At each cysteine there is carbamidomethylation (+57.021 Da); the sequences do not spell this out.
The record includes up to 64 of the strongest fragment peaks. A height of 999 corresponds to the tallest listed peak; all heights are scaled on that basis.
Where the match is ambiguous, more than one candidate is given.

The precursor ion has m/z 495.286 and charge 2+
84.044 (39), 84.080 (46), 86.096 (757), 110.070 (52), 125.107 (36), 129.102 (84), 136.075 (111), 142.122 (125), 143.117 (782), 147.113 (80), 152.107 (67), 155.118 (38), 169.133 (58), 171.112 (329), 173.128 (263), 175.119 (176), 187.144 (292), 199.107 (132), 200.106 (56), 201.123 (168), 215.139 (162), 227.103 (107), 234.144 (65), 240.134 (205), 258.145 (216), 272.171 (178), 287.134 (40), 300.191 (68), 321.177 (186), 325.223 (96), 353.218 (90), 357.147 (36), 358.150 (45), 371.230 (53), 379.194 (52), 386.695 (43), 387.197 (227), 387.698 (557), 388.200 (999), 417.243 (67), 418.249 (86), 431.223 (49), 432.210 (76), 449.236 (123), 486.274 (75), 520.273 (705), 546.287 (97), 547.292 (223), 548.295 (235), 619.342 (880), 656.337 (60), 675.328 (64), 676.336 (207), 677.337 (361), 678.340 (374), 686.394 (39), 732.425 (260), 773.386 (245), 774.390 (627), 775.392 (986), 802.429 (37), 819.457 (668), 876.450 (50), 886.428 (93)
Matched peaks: 84.044 -> Q-NH3 immonium | 84.080 -> K-NH3 immonium | 86.096 -> L/I immonium | 129.102 -> y1-H2O | 143.117 -> a2 | 147.113 -> y1 | 171.112 -> b2 | 173.128 -> LS-CO internal | 201.123 -> LS internal | 234.144 -> y2 | 240.134 -> b3-H2O | 258.145 -> b3 | 287.134 -> AQS internal | 300.191 -> SLV internal | 321.177 -> y3 | 353.218 -> b4-H2O | 371.230 -> b4 | 431.223 -> y4-H2O | 432.210 -> y4-NH3 | 449.236 -> y4 | 486.274 -> precursor-H2O²⁺ | 520.273 -> y5 | 619.342 -> y6 | 732.425 -> y7 | 802.429 -> y8-NH3 | 819.457 -> y8
Peptide call: GLSLVAQSSK
Posterior probability: 99%
Mods: none; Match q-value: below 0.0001; Taxon: Toxoplasma gondii; Order taken from the database: G1-L2

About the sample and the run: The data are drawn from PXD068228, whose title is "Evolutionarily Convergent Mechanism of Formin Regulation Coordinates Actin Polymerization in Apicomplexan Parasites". Species of origin: Toxoplasma gondii ME49. The study asks how formin 1 (FRM1) in Toxoplasma gondii is positioned at the parasite apex and regulated during the switch from intracellular replication to motility. Proteins bound to beads, likely co-purifying with FRM1, were identified by mass spectrometry; this revealed a complex with a protein methyltransferase. Sample details: strain: ME49; extract: in-gel tryptic digest. Digestion of the proteins employed trypsin. Instrument | Orbitrap Eclipse.